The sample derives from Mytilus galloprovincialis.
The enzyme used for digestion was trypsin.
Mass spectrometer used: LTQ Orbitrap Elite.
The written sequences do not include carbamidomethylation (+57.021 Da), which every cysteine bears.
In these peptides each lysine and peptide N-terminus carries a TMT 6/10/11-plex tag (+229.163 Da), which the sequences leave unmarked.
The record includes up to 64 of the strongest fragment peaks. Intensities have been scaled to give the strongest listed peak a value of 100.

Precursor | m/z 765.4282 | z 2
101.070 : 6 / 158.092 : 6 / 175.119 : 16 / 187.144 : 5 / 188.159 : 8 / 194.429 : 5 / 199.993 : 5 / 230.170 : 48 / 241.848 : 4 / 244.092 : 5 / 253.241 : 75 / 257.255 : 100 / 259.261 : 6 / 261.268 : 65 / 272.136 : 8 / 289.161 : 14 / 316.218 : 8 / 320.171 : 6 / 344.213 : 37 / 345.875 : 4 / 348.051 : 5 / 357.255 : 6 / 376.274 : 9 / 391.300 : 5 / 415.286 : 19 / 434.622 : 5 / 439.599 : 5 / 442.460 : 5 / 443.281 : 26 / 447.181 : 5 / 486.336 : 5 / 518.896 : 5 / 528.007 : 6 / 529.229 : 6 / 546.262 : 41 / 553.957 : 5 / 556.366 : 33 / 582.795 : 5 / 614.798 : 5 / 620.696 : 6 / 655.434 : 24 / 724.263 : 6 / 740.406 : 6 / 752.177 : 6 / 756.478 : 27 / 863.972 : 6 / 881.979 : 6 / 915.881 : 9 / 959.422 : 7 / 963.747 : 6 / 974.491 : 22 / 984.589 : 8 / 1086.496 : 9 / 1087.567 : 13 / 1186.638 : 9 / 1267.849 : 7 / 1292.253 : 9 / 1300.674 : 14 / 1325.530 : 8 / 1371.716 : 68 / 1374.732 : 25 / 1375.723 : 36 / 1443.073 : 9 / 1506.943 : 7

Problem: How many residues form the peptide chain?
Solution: 11 residues in total.

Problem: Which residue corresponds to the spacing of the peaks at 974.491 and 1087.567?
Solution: The two peaks differ by 113.076; this matches leucine or isoleucine (L/I), residue mass 113.084.

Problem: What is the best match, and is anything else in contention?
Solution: NVIVTIDQENR
Conf.: very high

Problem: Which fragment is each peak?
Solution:
101.070 immonium Q
158.092 y1-NH3
175.119 y1
230.170 cleaved tag
272.136 y2-NH3
289.161 y2
316.218 a1
344.213 b1
415.286 a2
443.281 b2
546.262 y4
556.366 b3
655.434 b4
756.478 b5
974.491 y8
984.589 b7
1087.567 y9
1186.638 y10

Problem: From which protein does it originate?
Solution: V-type H+-transporting ATPase subunit E (MGAL_10B062376, A0A8B6C2G0), residues 162 to 172 (not unique: other genes encoding it, 1).

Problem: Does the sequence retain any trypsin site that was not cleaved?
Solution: None.